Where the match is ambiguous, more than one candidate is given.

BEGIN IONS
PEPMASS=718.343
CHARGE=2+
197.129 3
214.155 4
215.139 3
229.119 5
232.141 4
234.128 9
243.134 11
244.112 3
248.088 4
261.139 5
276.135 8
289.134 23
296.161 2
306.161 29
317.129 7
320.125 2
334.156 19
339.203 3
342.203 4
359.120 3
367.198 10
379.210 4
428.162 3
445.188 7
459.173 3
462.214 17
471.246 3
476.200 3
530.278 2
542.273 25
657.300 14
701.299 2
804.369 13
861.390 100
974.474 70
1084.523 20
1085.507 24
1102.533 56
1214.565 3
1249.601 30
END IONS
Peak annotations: 232.141 -> y2; 379.210 -> y3; 542.273 -> y4; 657.300 -> y5; 804.369 -> y6; 861.390 -> y7; 974.474 -> y8; 1102.533 -> y9; 1249.601 -> y10; 334.156 -> b2; 462.214 -> b3; 1084.523 -> y9-H2O; 1085.507 -> y9-NH3; 445.188 -> b3-NH3; 306.161 -> a2; 276.135 -> internal FQ; 320.125 -> internal GFD
Suggested sequence: WFQIGFDYFGR (prob. 99%)
Chemical formula: C72H90N16O16
Theoretical neutral mass: 1434.6721 Da
From protein: Methionine--tRNA ligase, cytoplasmic (MES1, P00958)
Taxon: Saccharomyces cerevisiae
Measured neutral mass: 1434.671 Da
Order not fixed by the main ion series: G10-R11

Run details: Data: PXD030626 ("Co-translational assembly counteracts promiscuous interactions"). The sample was sourced from Saccharomyces cerevisiae. Conditions of this sample: material: affinity pull-down eluate. Proteins were cut into peptides with trypsin. Data were collected on Orbitrap Fusion Lumos. Where isotope peaks gave a fragment's charge, it was converted to its singly charged m/z.